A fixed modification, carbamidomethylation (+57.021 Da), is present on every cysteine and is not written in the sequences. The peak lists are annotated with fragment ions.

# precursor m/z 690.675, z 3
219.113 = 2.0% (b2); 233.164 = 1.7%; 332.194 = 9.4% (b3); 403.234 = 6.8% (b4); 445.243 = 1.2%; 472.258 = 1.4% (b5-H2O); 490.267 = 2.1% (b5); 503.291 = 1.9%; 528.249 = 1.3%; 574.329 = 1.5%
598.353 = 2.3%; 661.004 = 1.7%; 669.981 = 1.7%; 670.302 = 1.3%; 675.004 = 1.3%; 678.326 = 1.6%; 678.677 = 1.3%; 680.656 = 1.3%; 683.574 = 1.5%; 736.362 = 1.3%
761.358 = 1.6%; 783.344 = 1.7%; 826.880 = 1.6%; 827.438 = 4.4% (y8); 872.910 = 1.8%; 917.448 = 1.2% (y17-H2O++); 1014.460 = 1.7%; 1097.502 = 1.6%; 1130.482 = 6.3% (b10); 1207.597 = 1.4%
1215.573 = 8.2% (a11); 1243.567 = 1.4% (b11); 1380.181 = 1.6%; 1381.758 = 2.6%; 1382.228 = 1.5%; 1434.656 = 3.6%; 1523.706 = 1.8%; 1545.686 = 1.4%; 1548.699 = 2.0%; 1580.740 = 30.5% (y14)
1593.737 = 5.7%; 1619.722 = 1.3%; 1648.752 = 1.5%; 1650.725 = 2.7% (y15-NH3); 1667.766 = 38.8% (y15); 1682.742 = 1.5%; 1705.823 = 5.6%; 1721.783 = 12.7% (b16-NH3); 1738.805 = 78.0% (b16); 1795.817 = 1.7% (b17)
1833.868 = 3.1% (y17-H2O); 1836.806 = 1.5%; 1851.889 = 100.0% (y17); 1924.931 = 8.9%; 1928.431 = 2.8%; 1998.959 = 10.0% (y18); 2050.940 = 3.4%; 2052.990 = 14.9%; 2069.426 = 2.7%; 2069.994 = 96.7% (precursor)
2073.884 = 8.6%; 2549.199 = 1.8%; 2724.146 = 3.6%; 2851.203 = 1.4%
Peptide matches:
1. AFLASPEYVNLPINGNGKQ with a potassium ion in place of a proton (+37.956 Da) (unlocalised), 0.90
Source protein: Glutathione S-transferase P (GSTP1, P09211); Position in protein: 192-210; Neutral mass: 2069.003 Da

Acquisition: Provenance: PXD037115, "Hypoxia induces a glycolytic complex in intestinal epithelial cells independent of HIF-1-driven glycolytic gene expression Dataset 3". Derived from Homo sapiens. Conditions of this sample: strain: Caco-2; material: cells. The digesting enzyme was trypsin. The data come from Q Exactive. Peaks come from MaxQuant's processed lists, in which most multiply charged fragments are given as 1+.